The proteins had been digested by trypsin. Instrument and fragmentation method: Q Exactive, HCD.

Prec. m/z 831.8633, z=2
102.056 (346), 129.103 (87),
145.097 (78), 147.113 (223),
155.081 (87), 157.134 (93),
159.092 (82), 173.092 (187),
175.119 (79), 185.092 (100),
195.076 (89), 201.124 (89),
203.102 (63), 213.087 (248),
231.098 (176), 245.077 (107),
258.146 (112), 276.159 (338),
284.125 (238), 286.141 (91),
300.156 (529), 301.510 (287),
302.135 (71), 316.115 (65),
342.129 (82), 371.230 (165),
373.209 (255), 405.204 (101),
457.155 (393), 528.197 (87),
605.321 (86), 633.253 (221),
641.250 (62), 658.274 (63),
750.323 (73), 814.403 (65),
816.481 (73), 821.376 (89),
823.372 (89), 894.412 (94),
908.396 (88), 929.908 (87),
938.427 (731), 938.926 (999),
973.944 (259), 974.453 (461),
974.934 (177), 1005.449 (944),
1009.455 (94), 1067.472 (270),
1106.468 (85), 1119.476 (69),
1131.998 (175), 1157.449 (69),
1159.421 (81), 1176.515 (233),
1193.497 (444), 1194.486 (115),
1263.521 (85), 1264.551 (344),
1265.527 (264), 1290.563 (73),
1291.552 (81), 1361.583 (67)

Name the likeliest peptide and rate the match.
ATEANGNPSADFDPEK
How sure: secure, 99%

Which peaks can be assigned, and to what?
{"147.113": "y1", "276.159": "y2", "373.209": "y3", "750.323": "y6", "821.376": "y7", "908.396": "y8", "1005.449": "y9", "1119.476": "y10", "1176.515": "y11", "1290.563": "y12", "1361.583": "y13", "173.092": "b2", "302.135": "b3", "658.274": "b7", "129.103": "y1-H2O", "258.146": "y2-H2O", "155.081": "b2-H2O", "284.125": "b3-H2O", "641.250": "b7-NH3", "145.097": "a2", "342.129": "int DPE", "633.253": "int PSADFD", "102.056": "immonium E"}

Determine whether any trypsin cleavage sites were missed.
No missed sites.